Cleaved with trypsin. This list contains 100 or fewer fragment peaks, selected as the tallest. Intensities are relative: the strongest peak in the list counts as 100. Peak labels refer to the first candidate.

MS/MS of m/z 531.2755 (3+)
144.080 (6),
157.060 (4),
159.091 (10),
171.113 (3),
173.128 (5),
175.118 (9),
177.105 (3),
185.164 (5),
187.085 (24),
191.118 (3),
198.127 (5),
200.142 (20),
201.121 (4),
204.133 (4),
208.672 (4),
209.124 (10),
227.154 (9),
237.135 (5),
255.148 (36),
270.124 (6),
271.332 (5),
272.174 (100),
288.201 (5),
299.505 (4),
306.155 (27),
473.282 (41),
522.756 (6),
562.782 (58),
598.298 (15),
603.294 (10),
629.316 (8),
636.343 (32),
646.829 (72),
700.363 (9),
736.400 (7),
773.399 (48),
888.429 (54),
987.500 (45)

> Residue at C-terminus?
Arginine (R).

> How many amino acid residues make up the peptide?
It has 14 residues.

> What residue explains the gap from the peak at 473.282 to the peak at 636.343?
Gap: 163.061 | Match: tyrosine (Y) | Residue mass: 163.063

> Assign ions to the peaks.
159.09,Imm-W
171.11,int(GL)
175.12,y1
237.14,int(HV)
272.17,a2
306.16,int(PAH)
473.28,y5
562.78,y10(2+)
598.30,y11(2+)
636.34,y6
646.83,y12(2+)
773.40,y7
888.43,y8
987.50,y9

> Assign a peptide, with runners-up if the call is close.
* WIPAHVDHYGLGAR (99%)